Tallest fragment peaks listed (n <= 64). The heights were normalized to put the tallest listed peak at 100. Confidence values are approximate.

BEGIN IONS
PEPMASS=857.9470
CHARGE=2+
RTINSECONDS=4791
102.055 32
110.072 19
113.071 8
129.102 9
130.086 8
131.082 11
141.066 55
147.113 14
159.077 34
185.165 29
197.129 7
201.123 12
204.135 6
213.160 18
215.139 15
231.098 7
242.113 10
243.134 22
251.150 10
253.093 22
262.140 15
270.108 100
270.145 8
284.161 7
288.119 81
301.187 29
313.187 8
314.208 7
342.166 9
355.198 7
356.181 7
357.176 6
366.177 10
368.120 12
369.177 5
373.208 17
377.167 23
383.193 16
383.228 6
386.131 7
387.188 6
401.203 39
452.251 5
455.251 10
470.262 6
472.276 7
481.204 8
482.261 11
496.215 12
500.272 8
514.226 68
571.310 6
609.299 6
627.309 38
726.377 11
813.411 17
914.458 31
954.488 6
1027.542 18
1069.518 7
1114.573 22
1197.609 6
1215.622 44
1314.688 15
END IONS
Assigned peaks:
y1 +K 147.113
y2 +D 262.140
y3 +D 377.167
y4 +H 514.226
y5 +L 627.309
y6 +V 726.377
y7 +S 813.411
y8 +T 914.458
y9 +L 1027.542
y10 +S 1114.573
y11 +T 1215.622
y12 +V 1314.688
b2 +GT 159.077
b3 +E 288.119
b4 +L 401.203
b5 +V 500.272
y1-H2O 129.102
y1-NH3 130.086
y4-H2O 496.215
y5-H2O 609.299
y11-H2O 1197.609
b2-H2O 141.066
b3-H2O 270.108
b4-H2O 383.193
b5-H2O 482.261
a2 131.082
a4 373.208
a5 472.276
int(LV-CO) 185.165
int(LT-H2O) 197.129
int(VT) 201.123
int(LV) 213.160
int(LT) 215.139
int(TE) 231.098
int(EL) 243.134
int(LH) 251.150
int(HD) 253.093
int(LVT) 314.208
int(LHD) 366.177
int(HDD) 368.120
int(LHDD) 481.204
E immonium 102.055
H immonium 110.072
Call: GTELVTSLTSVLHDDK
Confidence: secure, 99%
Formula: C73H123N19O28
Calculated monoisotopic mass: 1713.8785 Da
Matched intensity: 85%
Order not fixed by the main ion series: G1-T2

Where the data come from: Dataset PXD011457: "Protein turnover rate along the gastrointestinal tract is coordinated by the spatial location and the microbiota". The sample under study is from Mus musculus. Conditions of this sample: fraction: SAX fraction pH 3. Digestion enzyme: trypsin. Precursors were fragmented using HCD.